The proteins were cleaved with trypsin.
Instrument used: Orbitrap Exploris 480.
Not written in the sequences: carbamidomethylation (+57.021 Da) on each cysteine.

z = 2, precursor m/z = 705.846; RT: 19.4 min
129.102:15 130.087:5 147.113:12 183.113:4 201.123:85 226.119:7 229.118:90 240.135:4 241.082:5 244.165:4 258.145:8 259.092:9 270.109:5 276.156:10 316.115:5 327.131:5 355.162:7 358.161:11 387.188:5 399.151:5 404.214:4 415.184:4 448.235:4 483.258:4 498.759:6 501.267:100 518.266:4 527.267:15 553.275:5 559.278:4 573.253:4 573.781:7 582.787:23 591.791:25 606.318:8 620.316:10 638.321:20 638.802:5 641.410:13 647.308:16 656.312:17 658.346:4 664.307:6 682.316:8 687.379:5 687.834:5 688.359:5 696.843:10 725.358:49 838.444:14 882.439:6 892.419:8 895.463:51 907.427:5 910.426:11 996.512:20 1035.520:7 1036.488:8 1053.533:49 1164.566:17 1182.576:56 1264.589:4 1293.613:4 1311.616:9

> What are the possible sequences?
VEEGTGISHPQEK
Estimated confidence: 99%
Other contenders: none in contention

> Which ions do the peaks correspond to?
129.102 is y1-H2O; 130.087 is y1-NH3; 147.113 is y1; 201.123 is a2; 226.119 is internal-PQ; 229.118 is b2; 241.082 is internal-EE-H2O; 258.145 is y2-H2O; 259.092 is internal-EE; 276.156 is y2; 316.115 is internal-EEG; 355.162 is internal-PQE; 358.161 is b3; 387.188 is y3-NH3; 404.214 is y3; 415.184 is b4; 448.235 is y8 2+; 483.258 is y4-H2O; 498.759 is y9 2+; 501.267 is y4; 518.266 is y10-H2O 2+; 527.267 is y10 2+; 573.253 is b6; 582.787 is y11-H2O 2+; 591.791 is y11 2+; 620.316 is y5-H2O; 638.321 is y5; 647.308 is y12-H2O 2+; 656.312 is y12 2+; 696.843 is p-H2O 2+; 725.358 is y6; 838.444 is y7; 892.419 is b9-H2O; 895.463 is y8; 910.426 is b9; 996.512 is y9; 1035.520 is y10-H2O; 1053.533 is y10; 1164.566 is y11-H2O; 1182.576 is y11; 1264.589 is b12; 1293.613 is y12-H2O; 1311.616 is y12

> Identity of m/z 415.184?
m/z 415.184, ion b4, the first 4 residues (VEEG), charge 1+.

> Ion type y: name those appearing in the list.
y1, y2, y3, y4, y5, y6, y7, y8, y9, y10, y11 and y12.